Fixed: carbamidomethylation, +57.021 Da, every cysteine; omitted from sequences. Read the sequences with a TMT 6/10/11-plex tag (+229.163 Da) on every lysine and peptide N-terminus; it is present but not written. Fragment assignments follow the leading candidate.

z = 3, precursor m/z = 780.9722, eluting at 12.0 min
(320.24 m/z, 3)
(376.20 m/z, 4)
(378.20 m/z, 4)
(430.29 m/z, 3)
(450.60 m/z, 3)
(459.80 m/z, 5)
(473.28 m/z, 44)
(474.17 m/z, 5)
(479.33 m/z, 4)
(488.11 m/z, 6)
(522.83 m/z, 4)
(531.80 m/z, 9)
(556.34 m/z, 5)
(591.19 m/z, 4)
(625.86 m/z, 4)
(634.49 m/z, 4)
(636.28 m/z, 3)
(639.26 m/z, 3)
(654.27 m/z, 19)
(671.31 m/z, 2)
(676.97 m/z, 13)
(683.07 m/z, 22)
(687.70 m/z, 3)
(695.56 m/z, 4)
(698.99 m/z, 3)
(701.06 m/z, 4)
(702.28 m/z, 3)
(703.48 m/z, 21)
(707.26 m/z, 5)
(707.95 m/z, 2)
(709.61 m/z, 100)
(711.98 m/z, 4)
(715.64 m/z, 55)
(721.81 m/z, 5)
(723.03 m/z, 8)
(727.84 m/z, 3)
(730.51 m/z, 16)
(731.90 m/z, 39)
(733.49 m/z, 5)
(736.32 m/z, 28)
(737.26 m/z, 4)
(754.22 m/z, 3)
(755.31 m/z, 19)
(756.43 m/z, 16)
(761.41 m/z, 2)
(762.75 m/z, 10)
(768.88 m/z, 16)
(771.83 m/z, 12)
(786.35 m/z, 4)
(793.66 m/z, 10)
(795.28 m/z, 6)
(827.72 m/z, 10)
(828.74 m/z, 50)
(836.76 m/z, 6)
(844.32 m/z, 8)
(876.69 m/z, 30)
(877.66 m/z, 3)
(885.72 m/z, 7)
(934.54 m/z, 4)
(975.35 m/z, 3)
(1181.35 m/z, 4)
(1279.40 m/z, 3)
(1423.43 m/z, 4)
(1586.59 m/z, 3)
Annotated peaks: 376.20 = y1, 378.20 = y4 2+, 459.80 = y5 2+, 473.28 = y2 or b3, 531.80 = y7 2+, 556.34 = y3-H3PO4, 591.19 = b10-H3PO4 2+, 636.28 = y3-H2O, 654.27 = y3, 703.48 = b12-H2O 2+, 755.31 = y4, 793.66 = b13 2+, 795.28 = b14-H3PO4 2+, 828.74 = y13-H3PO4 2+, 844.32 = b14 2+, 975.35 = y6, 1181.35 = b10-H3PO4, 1279.40 = b10, 1423.43 = b12, 1586.59 = b13
Peptide call: GADNDGS[Phospho]GS[Phospho]ESGYTT[Phospho]PK
How sure: fairly high, 90%
Mods: phosphorylation on S7, phosphorylation on S9 and phosphorylation on T15
Formula: C81[13C]8H142N21[15N]2O44P3
Theoretical neutral mass: 2339.9003 Da
Protein: FMR1-interacting protein NUFIP2 (NUFIP2, Q7Z417)
Residues: 206-222
Species: Homo sapiens
Neutral mass: 2339.895 Da

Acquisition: This sample is of Homo sapiens origin. The sample: strain: HEK293T; material: cells; extract: phosphopeptide enrichment (Fe-NTA); fraction: 2. Digested with trypsin. Recorded with CID fragmentation (instrument: Orbitrap Fusion Lumos). Fragment m/z values are accurate only to about 0.5.